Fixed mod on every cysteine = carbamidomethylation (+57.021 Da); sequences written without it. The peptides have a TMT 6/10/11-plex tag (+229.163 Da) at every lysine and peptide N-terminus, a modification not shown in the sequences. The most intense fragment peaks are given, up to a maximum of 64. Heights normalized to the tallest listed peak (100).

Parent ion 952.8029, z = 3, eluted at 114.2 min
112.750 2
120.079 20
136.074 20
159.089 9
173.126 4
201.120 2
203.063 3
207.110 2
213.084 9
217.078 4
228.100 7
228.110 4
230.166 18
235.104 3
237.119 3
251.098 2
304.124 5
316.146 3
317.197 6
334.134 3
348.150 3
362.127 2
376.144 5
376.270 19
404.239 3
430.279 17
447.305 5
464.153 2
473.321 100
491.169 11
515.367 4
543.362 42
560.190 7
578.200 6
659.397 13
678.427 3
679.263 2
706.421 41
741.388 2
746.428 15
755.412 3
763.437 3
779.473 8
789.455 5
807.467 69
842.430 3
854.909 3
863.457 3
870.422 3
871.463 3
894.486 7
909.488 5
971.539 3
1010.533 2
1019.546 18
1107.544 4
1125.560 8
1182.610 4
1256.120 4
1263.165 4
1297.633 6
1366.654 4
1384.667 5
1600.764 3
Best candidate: SLIYTPDYDSFSLDTYSWPK
Estimated probability: 99%
Modified residues: only the fixed ones
Monoisotopic mass: 2855.4311 Da
Share of listed intensity explained: 85%
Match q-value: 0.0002
Source protein: NADP-dependent malic enzyme, mitochondrial (Me3, Q8BMF3)
Residues: 577-596
Taxon: Mus musculus
Observed mass: 2855.387 Da
Labelled peaks: 120.079 is immonium F | 136.074 is immonium Y | 159.089 is immonium W | 173.126 is SL-CO internal | 201.120 is SL internal | 203.063 is DS internal | 207.110 is SF-CO internal | 213.084 is PD internal | 217.078 is DT internal | 230.166 is intact tag | 235.104 is SF internal | 251.098 is YS internal | 316.146 is SLD internal | 317.197 is b1 | 376.144 is PDY internal | 376.270 is y1 | 430.279 is b2 | 473.321 is y2 | 491.169 is PDYD internal | 515.367 is a3 | 543.362 is b3 | 578.200 is PDYDS internal | 659.397 is y3 | 678.427 is a4 | 706.421 is b4 | 746.428 is y4 | 779.473 is a5 | 789.455 is b5-H2O | 807.467 is b5 | 909.488 is y5 | 1010.533 is y6 | 1019.546 is b7 | 1107.544 is y7-H2O | 1125.560 is y7 | 1182.610 is b8 | 1297.633 is b9 | 1366.654 is b10-H2O | 1384.667 is b10

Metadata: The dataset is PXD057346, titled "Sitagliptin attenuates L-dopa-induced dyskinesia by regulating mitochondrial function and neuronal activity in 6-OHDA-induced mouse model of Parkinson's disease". The sample derives from Mus musculus. Digestion was done with trypsin. MS2 spectra: HCD, acquired on Orbitrap Exploris 240.